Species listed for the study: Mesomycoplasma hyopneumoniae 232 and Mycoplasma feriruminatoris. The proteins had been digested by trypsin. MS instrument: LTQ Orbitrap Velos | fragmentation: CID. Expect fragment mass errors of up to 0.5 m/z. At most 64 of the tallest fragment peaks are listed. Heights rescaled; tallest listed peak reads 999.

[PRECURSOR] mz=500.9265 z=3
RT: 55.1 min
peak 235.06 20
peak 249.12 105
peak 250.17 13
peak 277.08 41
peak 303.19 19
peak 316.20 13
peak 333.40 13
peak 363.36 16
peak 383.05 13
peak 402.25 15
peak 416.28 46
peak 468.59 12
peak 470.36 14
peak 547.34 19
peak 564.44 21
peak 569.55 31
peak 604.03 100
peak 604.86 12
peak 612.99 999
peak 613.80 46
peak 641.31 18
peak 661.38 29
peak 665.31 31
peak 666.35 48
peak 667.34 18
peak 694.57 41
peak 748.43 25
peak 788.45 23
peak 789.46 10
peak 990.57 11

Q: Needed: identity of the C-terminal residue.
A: Arginine (R)

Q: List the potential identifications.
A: LYPHELSGGMIQR - 99%

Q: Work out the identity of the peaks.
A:
| m/z | ion |
|---|---|
| 612.99 | y11(2+) |
| 249.12 | a2 |
| 604.03 | y11-18(2+) |
| 416.28 | y3 |
| 277.08 | b2 |
| 694.57 | y12(2+) |
| 661.38 | y6 |
| 748.43 | y7 |
| 564.44 | y10(2+) |
| 547.34 | y4 |

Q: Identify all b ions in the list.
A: b2.

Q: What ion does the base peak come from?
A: mz=612.99; ion=y11(2+); description=the last 11 residues (PHELSGGMIQR), charge 2+

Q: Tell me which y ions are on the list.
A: y3, y4, y6, y7, y10, y11 and y12.

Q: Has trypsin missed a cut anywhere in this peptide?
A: Count: 0.